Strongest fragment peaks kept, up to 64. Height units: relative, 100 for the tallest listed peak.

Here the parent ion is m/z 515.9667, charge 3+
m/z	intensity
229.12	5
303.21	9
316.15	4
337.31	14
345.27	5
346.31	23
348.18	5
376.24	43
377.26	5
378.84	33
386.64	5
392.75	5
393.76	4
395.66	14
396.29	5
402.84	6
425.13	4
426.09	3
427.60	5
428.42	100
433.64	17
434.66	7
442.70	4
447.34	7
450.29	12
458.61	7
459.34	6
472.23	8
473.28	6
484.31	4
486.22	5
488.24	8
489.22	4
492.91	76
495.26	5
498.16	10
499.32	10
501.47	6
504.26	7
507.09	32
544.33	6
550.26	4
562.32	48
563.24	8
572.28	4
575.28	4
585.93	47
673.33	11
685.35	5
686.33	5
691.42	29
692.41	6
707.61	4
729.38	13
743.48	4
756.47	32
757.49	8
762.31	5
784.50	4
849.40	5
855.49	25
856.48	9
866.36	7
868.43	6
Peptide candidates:
- [+229.1629]-EVNLAVEN[+0.9840]AK[+229.1629] (99%)
PTMs: a TMT 6/10/11-plex tag on the N-terminus, deamidation on N8 and a TMT 6/10/11-plex tag on K10
Chemical formula: C62[13C]8H118N14[15N]2O22
Calculated monoisotopic mass: 1544.8816 Da
Precursor mass error: -2.1 ppm
Matched intensity: 64%
Bond coverage: 7 of 9
Matched peaks: 428.42 b6^2, 492.91 b7^2, 562.32 y3, 585.93 b9^2, 376.24 y1, 378.84 b5^2, 756.47 b5, 691.42 y4, 855.49 b6, 346.31 y4^2, 395.66 y5^2, 673.33 y4-H2O, 856.48 b6 13C, 757.49 b5 13C, 563.24 y3 13C, 447.34 y2, 692.41 y4 13C, 685.35 b4, 377.26 y1 13C, 550.26 b8^2, 572.28 b3

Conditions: The biological source of the sample is Rattus norvegicus. Experimental condition: strain: Han Wistar (RjHan:WI); time: 12 weeks on diet; diet: CDAA and CSAA animals mixed in one TMT plex. Digest: trypsin. Fragmentation was carried out by CID, with Orbitrap Fusion Lumos as the instrument. Low-resolution MS/MS; allow 0.5 m/z on fragment masses.